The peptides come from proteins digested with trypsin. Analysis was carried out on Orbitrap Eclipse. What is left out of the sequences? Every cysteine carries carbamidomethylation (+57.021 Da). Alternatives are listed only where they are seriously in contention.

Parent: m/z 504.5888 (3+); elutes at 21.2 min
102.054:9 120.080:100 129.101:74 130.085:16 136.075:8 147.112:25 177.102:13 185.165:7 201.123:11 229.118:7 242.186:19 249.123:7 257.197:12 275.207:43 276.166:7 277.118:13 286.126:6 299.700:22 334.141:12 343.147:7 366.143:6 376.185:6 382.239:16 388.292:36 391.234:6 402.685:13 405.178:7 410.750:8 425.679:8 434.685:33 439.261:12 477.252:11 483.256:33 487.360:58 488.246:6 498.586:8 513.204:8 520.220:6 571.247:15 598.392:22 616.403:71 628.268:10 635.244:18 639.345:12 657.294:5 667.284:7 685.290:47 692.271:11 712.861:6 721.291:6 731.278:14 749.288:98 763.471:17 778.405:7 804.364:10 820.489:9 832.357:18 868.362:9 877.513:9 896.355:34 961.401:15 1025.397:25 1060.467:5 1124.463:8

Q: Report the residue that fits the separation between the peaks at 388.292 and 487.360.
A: Gap: 99.068 | Match: valine (V) | Residue mass: 99.068

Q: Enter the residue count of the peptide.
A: Residue count: 13.

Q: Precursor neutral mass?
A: 1510.745 Da, i.e. (m/z − 1.00728) × 3.

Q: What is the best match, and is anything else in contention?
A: SM[Oxidation]REDGGFEVIKK [0.99]

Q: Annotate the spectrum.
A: 102.054 = Imm-E, 120.080 = Imm-F, 129.101 = y1-H2O, 130.085 = y1-NH3, 147.112 = y1, 201.123 = internal EV-CO, 229.118 = internal EV, 242.186 = internal IK, 249.123 = internal FE-CO, 257.197 = y2-H2O, 275.207 = y2, 277.118 = internal FE, 299.700 = y5-H2O++, 334.141 = internal GFE, 366.143 = b7-H2O++, 376.185 = internal FEV, 382.239 = y6++, 388.292 = y3, 410.750 = y7++, 439.261 = y8++, 483.256 = p-CH4SO+++, 487.360 = y4, 498.586 = p-H2O+++, 513.204 = b9++, 520.220 = b4, 571.247 = b5-CH4SO, 598.392 = y5-H2O, 616.403 = y5, 628.268 = b6-CH4SO, 635.244 = b5, 639.345 = y11++, 685.290 = b7-CH4SO, 692.271 = b6, 712.861 = y12++, 721.291 = a7, 731.278 = b7-H2O, 749.288 = b7, 763.471 = y6, 820.489 = y7, 832.357 = b8-CH4SO, 868.362 = a8, 877.513 = y8, 896.355 = b8, 961.401 = b9-CH4SO, 1025.397 = b9, 1060.467 = b10-CH4SO, 1124.463 = b10

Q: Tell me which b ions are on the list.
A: b4, b5, b6, b7, b8, b9 and b10.

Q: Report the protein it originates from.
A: Glutamine synthetase leaf isozyme, chloroplastic (GS2, P08281, Pisum sativum), residues 314 to 326 (shared; other genes: 1).

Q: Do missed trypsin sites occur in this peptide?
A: 2; cleavage was missed after R3 and K12.